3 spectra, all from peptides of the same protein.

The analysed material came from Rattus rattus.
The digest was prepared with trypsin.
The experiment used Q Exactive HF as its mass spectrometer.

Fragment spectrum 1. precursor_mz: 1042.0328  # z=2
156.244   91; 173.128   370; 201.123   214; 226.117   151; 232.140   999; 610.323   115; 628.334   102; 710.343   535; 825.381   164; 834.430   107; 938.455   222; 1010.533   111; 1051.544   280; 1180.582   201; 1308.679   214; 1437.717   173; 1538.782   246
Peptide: SLTDKTEKELLDSYIDGR
Probability correct: 0.99
Fragment matches:
173.13,a2
201.12,b2
232.14,y2
628.33,b6-H2O
710.34,y6
825.38,y7
938.46,y8
1051.54,y9
1180.58,y10
1308.68,y11
1437.72,y12
1538.78,y13

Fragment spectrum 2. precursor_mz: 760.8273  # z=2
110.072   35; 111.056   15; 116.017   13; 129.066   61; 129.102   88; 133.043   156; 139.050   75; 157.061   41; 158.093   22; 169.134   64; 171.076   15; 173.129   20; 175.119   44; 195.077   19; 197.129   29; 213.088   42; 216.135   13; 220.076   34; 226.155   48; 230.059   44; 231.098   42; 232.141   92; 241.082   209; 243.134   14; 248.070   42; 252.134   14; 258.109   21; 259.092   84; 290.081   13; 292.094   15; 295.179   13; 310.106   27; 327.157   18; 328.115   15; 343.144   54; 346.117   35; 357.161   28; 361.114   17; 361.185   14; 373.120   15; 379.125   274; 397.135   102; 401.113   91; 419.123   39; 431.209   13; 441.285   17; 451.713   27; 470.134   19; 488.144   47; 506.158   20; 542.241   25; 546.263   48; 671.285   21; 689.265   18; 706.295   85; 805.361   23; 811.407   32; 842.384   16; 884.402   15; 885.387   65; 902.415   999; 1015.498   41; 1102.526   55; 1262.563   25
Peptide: EEC(+57.02)SIPVC(+57.02)GQEGR
Probability correct: 0.99
Fragment matches:
133.04,imm C(cam)
158.09,y1-NH3
169.13,internal PV-CO
175.12,y1
197.13,internal PV
220.08,internal C(+57.02)S-CO
230.06,internal C(+57.02)S-H2O
231.10,a2
232.14,y2
241.08,b2-H2O
248.07,internal C(+57.02)S
258.11,internal QE
259.09,b2
290.08,internal EC(+57.02)
346.12,internal C(+57.02)GQ
357.16,internal PVC(+57.02)
361.19,y3
401.11,b3-H2O
419.12,b3
451.71,y8^2+
488.14,b4-H2O
506.16,b4
542.24,internal PVC(+57.02)GQ
546.26,y5
671.29,internal PVC(+57.02)GQE
689.27,y6-NH3
706.30,y6
805.36,y7
884.40,y8-H2O
885.39,y8-NH3
902.42,y8
1015.50,y9
1102.53,y10
1262.56,y11

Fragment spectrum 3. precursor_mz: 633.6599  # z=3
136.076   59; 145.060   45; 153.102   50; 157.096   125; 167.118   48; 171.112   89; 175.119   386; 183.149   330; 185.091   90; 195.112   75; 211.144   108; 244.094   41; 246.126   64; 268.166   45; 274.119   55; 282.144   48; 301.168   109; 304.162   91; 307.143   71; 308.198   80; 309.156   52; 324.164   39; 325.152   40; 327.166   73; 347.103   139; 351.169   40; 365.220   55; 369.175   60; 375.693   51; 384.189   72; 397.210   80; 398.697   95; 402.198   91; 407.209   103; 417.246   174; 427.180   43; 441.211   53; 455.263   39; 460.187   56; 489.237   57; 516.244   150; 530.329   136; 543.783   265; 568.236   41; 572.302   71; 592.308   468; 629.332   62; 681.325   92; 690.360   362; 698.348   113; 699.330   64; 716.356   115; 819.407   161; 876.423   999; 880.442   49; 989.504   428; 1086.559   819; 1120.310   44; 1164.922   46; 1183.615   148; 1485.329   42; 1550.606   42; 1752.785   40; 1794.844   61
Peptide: GSKENLSPPLGEC(+57.02)LLER
Probability correct: 0.99
Fragment matches:
145.06,b2
157.10,internal SP-CO
167.12,internal PP-CO
171.11,internal LG
175.12,y1
183.15,internal PL-CO
185.09,internal SP
195.11,internal PP
211.14,internal PL
244.09,internal EN
268.17,internal PLG
282.14,internal SPP
304.16,y2
308.20,internal PPL
347.10,internal GEC(+57.02)
365.22,internal PPLG
384.19,b4-H2O
397.21,internal PLGE
398.70,b8-NH3^2+
402.20,b4
407.21,b8^2+
417.25,y3
460.19,internal LGEC(+57.02)
516.24,b5
530.33,y4
543.78,y9^2+
592.31,y10^2+
629.33,b6
690.36,y5
698.35,b7-H2O
699.33,b7-NH3
716.36,b7
819.41,y6
876.42,y7
989.50,y8
1086.56,y9
1183.62,y10

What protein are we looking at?
Prothrombin (F2, P18292, Rattus norvegicus).

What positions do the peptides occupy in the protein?
EECSIPVCGQEGR (180-192), GSKENLSPPLGECLLER (203-219), SLTDKTEKELLDSYIDGR (342-359).

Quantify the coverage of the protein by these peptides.
That is 48 of 617 residues, so 8%.